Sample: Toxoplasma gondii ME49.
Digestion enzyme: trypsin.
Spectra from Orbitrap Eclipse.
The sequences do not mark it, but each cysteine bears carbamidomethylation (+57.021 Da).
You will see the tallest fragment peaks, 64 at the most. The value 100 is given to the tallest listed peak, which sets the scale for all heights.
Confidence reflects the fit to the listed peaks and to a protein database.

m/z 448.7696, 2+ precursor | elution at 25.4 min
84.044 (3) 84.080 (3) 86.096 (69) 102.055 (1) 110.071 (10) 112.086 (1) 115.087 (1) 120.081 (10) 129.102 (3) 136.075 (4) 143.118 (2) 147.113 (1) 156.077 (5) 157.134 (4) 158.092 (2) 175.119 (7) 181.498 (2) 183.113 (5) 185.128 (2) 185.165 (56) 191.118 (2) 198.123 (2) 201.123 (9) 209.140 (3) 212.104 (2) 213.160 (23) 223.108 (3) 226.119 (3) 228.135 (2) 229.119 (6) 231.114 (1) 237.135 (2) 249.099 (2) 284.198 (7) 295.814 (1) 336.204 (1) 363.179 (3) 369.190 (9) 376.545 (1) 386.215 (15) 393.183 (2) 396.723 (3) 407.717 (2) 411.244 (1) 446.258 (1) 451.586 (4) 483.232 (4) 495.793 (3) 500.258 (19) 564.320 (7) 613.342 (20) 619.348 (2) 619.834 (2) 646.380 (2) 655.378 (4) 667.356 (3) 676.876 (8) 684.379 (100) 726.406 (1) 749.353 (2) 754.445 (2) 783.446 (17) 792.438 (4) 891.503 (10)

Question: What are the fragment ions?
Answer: 175.119 = y1; 386.215 = y3; 500.258 = y4; 613.342 = y5; 684.379 = y6; 783.446 = y7; 213.160 = b2; 284.198 = b3; 158.092 = y1-NH3; 369.190 = y3-NH3; 483.232 = y4-NH3; 667.356 = y6-NH3; 185.165 = a2; 157.134 = internal AL-CO; 185.128 = internal AL; 212.104 = internal NP; 228.135 = internal LN; 86.096 = imm L/I; 112.086 = imm R-NH3

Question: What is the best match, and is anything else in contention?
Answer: IVALNPNR
Conf.: 99%

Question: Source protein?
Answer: Small nuclear ribonucleoprotein Sm D2 (TGME49_270830, S8F4P0), residues 56 to 63.

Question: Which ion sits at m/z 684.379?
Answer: m/z 684.379 is due to y6, that is, the last 6 residues (ALNPNR), charge 1+.

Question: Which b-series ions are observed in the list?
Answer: b2 and b3.